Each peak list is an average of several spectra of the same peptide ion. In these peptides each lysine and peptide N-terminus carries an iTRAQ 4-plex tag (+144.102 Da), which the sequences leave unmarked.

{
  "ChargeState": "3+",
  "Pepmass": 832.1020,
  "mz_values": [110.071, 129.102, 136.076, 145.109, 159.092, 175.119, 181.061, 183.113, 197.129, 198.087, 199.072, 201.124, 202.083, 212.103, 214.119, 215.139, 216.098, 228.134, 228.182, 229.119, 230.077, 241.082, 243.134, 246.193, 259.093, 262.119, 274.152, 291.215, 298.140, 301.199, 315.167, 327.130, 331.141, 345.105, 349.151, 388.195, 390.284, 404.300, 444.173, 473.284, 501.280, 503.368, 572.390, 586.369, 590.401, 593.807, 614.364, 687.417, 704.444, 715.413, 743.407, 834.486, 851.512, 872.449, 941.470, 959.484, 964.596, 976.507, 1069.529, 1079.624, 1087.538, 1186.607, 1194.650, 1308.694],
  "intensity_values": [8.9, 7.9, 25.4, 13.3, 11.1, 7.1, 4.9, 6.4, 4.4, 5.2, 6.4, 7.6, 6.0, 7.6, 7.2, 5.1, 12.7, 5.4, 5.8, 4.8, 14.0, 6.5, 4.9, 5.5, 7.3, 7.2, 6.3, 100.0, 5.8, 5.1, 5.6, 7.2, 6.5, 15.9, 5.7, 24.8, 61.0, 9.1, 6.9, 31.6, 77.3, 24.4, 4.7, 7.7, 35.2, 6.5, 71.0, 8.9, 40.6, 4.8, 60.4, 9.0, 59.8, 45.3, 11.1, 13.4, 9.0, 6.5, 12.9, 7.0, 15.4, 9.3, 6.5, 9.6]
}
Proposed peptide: ENILEESQVNDDIFNSLVK
Estimated probability: 99%
Could also be: none
PTMs: only the fixed ones
Elemental formula: C103[13C]6H176N26[15N]2O38
Backbone bonds with an ion: 18 of 18
Order taken from the database: none
Fragment matches:
ion	m/z
y1	291.215
y2	390.284
y3	503.368
y4	590.401
y5	704.444
y6	851.512
y7	964.596
y8	1079.624
y9	1194.650
y10	1308.694
b1	274.152
b2	388.195
b3	501.280
b4	614.364
b5	743.407
b6	872.449
b7	959.484
b8	1087.538
b9	1186.607
y4-H2O	572.390
y5-NH3	687.417
y6-NH3	834.486
b7-H2O	941.470
b8-H2O	1069.529
a3	473.284
a4	586.369
a5	715.413
SL-H2O internal	183.113
SQ-H2O internal	198.087
SL internal	201.124
NS internal	202.083
VN internal	214.119
LE-CO internal	215.139
SQ internal	216.098
NI internal	228.134
DI internal	229.119
ND internal	230.077
EE-H2O internal	241.082
LE internal	243.134
EE internal	259.093
FN internal	262.119
SQV internal	315.167
FNS-H2O internal	331.141
NDD internal	345.105
FNS internal	349.151
VNDD internal	444.173
intact tag	145.109

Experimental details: The sample was taken from Plasmodium falciparum. Precursor fragmentation: HCD.